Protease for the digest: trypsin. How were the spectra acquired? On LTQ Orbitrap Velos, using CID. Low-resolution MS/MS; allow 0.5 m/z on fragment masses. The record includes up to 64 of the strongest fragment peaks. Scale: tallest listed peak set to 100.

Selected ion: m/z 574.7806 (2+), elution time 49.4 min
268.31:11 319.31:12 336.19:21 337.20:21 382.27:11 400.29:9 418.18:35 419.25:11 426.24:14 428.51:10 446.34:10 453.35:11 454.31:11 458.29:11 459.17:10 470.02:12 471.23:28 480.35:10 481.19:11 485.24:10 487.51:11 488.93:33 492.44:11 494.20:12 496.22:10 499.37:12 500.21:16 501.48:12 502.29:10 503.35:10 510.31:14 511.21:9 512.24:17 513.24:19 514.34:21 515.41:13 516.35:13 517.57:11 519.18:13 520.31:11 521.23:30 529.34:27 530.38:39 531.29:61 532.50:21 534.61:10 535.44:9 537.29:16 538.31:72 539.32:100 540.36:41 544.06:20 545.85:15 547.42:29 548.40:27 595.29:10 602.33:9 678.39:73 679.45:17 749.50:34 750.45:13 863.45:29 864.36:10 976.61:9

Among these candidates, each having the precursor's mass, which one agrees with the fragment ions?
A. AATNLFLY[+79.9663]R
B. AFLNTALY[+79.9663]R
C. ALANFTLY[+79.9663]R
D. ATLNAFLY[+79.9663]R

Choose D, ATLNAFLY[+79.9663]R. Per candidate, the matched b and y ions number 7 for A, 6 for B, 4 for C and 10 for D.

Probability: 0.99
Fragment matches:
m/z 268.31: b3-H2O
m/z 382.27: b4-H2O
m/z 400.29: b4
m/z 418.18: y2
m/z 419.25: y2 iso1
m/z 453.35: b5-H2O
m/z 454.31: b5-NH3
m/z 471.23: b5
m/z 488.93: y7++
m/z 513.24: y3-H2O
m/z 531.29: y3
m/z 539.32: y8++
m/z 678.39: y4
m/z 679.45: y4 iso1
m/z 749.50: y5
m/z 750.45: y5 iso1
m/z 863.45: y6
m/z 864.36: y6 iso1
m/z 976.61: y7